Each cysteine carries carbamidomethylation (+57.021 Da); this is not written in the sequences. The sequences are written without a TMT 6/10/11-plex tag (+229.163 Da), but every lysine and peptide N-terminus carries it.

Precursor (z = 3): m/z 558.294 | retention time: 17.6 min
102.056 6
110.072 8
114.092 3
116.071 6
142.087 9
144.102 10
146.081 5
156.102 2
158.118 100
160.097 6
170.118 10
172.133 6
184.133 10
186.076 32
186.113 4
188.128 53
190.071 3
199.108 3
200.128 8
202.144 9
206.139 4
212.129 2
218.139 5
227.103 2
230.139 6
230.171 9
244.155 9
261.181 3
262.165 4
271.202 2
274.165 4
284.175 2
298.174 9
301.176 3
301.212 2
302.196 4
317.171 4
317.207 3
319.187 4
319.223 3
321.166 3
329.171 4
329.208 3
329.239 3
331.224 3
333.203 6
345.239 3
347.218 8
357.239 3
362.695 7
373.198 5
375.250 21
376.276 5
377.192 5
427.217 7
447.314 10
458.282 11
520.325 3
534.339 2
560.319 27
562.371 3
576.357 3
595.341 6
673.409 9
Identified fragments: y1 +K at 376.276, y2 +A at 447.314, y3 +E at 576.357, y4 +P at 673.409, b1 +V at 329.239, b2 +E at 458.282, b3 +H at 595.341, b3^2 at 298.174, b4^2 +E at 362.695, b5^2 +E at 427.217, imm(E) at 102.056, imm(H) at 110.072, cleaved tag at 230.171
Best hit: VEHEEM[Oxidation]PEAK
Conf.: very likely
Other candidates: -
Modified residues: oxidation on M6; Matched intensity: 17%; Bond coverage: 9 of 9; Measured neutral mass: 1671.860 Da; Residues whose order the peaks leave open: none

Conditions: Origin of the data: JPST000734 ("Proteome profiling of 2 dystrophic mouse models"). The sample material stems from Mus musculus. The sample: strain: C57BL/6 background; material: tibialis anterior muscle; health: mixed: healthy and Duchenne muscular dystrophy models; multiplexed genotypes: wild type, mdx, mdx52 (3 mice each); fraction: IEF fraction 47. Proteins were subjected to digestion with trypsin. Spectra were recorded on Q Exactive using HCD fragmentation.